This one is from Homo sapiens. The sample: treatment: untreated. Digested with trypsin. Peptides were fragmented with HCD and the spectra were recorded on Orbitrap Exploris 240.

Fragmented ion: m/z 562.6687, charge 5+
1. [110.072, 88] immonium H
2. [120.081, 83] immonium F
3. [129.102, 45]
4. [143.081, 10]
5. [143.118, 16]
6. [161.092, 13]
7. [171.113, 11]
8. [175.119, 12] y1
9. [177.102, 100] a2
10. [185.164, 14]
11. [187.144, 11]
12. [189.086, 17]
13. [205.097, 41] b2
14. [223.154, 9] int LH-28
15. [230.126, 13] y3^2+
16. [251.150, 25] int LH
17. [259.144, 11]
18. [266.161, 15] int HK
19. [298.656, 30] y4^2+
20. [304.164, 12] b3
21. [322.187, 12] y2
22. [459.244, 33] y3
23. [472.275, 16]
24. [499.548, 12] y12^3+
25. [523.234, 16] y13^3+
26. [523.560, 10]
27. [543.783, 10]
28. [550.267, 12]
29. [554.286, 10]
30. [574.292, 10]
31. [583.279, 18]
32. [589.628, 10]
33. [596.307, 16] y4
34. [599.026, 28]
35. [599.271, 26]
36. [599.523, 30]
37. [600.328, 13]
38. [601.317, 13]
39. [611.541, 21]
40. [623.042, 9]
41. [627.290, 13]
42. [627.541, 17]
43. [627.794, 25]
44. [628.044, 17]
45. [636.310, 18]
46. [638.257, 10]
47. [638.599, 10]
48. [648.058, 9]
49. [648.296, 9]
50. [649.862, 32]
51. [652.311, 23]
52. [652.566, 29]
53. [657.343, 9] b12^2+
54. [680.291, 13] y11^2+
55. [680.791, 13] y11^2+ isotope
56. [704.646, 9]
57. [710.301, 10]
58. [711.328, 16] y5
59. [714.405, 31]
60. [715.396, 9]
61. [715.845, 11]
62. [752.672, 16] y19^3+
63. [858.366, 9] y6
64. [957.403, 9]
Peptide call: GFVLHKSKSEEAHAEDSVM(+15.99)DHHFR - firm, 99%
Formula: C121H181N37O39S | Theoretical neutral mass: 2808.3038 Da | Precursor error: +1.2 ppm | Share of listed intensity explained: 47% | Backbone bonds with an ion: 12 of 23 | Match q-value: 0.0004 | Protein match: SERPINE1 mRNA-binding protein 1 (SERBP1, Q8NC51) | Position in protein: 322-345 | Order taken from the database: G1-F2, L4-H5, K6-E11, A14-V18